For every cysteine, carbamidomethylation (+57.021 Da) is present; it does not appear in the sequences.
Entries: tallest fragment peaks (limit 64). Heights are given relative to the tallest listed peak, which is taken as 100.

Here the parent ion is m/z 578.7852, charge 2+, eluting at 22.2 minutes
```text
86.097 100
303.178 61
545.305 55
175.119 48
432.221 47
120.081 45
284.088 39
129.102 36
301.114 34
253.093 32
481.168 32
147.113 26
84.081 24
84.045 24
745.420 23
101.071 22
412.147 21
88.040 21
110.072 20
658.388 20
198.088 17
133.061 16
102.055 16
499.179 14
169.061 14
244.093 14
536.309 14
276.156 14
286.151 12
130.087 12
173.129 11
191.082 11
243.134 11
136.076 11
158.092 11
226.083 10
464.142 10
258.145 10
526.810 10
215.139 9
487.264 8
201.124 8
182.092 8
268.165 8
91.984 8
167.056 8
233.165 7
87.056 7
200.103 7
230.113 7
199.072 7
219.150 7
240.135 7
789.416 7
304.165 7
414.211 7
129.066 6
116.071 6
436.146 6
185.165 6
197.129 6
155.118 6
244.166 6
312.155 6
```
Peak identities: 84.05 = a1, 86.10 = immonium L/I, 88.04 = immonium D, 101.07 = immonium Q, 102.06 = immonium E, 158.09 = y1-NH3, 169.06 = b2, 173.13 = internal-SL-CO, 175.12 = y1, 201.12 = internal-SL, 215.14 = internal-LE-CO, 243.13 = internal-LE, 244.09 = internal-DQ, 284.09 = b3, 286.15 = y2-NH3, 301.11 = internal-GDQ, 303.18 = y2, 412.15 = b4, 414.21 = y3-H2O, 432.22 = y3, 481.17 = b5-H2O, 499.18 = b5, 545.31 = y4, 658.39 = y5, 745.42 = y6
First choice: (pyro)-QGDQSLLEQR
How sure: confident
Also possible: none in contention
Chemical formula: C47H77N15O19
Cleavages seen: 8 of 9
Residues the ladder does not order: Q1-G2

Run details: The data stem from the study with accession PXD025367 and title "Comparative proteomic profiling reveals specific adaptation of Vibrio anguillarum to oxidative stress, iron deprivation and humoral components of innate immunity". Sample source (organism): Vibrio anguillarum. The digesting enzyme was trypsin. Measured on Q Exactive (HCD).